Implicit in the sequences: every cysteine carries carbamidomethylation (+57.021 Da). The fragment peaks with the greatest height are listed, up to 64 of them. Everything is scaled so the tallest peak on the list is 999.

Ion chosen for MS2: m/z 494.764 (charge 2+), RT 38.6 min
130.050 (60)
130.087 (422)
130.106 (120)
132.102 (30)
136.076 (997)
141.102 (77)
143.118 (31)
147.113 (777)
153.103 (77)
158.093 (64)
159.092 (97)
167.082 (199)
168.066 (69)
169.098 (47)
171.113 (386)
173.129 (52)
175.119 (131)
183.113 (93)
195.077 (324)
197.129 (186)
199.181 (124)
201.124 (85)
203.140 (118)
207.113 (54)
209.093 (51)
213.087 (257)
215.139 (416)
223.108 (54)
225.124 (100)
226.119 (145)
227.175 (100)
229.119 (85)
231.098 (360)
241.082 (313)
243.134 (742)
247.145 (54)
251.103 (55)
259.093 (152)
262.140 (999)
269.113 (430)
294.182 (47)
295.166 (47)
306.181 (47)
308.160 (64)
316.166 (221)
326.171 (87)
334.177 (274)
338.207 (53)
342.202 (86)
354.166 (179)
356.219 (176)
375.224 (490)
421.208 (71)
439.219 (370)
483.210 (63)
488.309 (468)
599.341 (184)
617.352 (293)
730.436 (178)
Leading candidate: EELELLDK - firm, 99%
Modified residues: none
Source protein: Serpin family A member 3 (SERPINA3, F6ZLR1)
Precursor neutral mass: 987.513 Da
Residues the ladder does not order: none
Assigned peaks: 147.113 y1, 262.140 y2, 375.224 y3, 488.309 y4, 617.352 y5, 730.436 y6, 259.093 b2, 130.087 y1-NH3, 599.341 y5-H2O, 241.082 b2-H2O, 354.166 b3-H2O, 483.210 b4-H2O, 231.098 a2, 338.207 int(LEL-H2O), 342.202 int(LLD), 356.219 int(LEL)

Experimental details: The sample was obtained from Equus caballus. Sample conditions: material: synovial fluid; health: osteoarthritis; extract: ProteoMiner low-abundance protein enrichment, on-bead tryptic digest. The peptides come from proteins digested with trypsin. The mass spectrometer used for acquisition was Q Exactive.